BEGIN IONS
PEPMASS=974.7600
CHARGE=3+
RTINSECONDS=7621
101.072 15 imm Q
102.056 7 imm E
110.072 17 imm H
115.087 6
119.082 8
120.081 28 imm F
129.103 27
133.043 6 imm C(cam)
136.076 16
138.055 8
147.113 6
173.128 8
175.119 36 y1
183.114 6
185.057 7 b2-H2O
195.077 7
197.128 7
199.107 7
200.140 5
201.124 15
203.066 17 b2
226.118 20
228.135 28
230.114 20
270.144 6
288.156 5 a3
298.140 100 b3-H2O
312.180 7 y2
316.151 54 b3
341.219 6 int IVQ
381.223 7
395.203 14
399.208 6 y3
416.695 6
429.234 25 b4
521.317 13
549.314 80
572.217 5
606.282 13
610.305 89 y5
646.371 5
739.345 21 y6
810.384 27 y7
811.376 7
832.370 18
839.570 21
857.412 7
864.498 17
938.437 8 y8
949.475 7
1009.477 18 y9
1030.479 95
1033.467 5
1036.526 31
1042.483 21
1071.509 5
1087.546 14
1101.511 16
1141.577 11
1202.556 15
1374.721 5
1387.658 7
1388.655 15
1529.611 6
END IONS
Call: DSLIVQVTFDC(cam)DC(cam)AC(cam)QAQAEPNSHR picked at isotope +1
ID confidence: strong
Molecular formula: C118H185N37O44S3
Theoretical neutral mass: 2920.2538 Da
Bond coverage: 11 of 24
Protein: Integrin beta-3 (ITGB3, P05106)
Protein's organism: Homo sapiens
Precursor neutral mass: 2921.258 Da (M+1 peak)

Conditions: Taxon: Homo sapiens. Recorded for this sample: material: peripheral blood mononuclear cells; treatment: inflammatory stimulation; extract: cytoplasmic protein fraction; method: Q Exactive, shotgun LC-MS/MS. Proteins were subjected to digestion with trypsin. Fragmentation type: HCD.